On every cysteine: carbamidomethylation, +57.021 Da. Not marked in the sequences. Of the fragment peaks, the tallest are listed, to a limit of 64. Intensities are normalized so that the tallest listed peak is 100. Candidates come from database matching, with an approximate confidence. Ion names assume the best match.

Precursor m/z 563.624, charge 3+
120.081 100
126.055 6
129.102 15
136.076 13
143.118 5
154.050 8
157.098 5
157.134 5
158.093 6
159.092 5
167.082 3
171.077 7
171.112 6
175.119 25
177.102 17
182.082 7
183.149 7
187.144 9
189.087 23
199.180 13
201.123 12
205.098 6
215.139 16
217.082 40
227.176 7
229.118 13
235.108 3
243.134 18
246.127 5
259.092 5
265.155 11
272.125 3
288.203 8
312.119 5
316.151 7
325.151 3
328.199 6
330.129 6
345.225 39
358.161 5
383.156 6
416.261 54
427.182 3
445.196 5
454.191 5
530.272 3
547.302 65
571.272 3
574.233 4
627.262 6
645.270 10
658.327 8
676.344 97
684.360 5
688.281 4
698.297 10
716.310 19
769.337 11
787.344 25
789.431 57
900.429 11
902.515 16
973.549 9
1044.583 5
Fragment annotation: 175.119 y1 +R, 288.203 y2 +I, 345.225 y3 +G, 416.261 y4 +A, 547.302 y5 +M, 676.344 y6 +E, 789.431 y7 +L, 902.515 y8 +L, 973.549 y9 +A, 1044.583 y10 +A, 217.082 b2 +SE, 316.151 b3 +V, 445.196 b4 +E, 574.233 b5 +E, 645.270 b6 +A, 716.310 b7 +A, 787.344 b8 +A, 900.429 b9 +L, 158.093 y1-NH3, 328.199 y3-NH3, 530.272 y5-NH3, 658.327 y6-H2O, 427.182 b4-H2O, 627.262 b6-H2O, 698.297 b7-H2O, 769.337 b8-H2O, 189.087 a2, 143.118 int(GI-CO), 171.112 int(GI), 199.180 int(LL-CO), 201.123 int(EV-CO), 215.139 int(LE-CO), 227.176 int(LL), 229.118 int(EV), 243.134 int(LE), 259.092 int(EE), 272.125 int(EAA), 312.119 int(EEA-H2O), 330.129 int(EEA), 358.161 int(EVE)
Peptide: SEVEEAAALLEMAGIR
Chance of being right: 99%
Alternative assignments: n/a
Modified residues: none | Formula: C71H121N19O26S | Theoretical neutral mass: 1687.8451 Da | Intensity explained: 73% | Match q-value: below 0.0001 | Organism: Nematostella vectensis | Precursor neutral mass: 1687.850 Da

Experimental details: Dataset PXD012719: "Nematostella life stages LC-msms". Species: Nematostella vectensis. The proteins underwent trypsin digestion. Mass spectrometer: Q Exactive. Fragmentation method: HCD.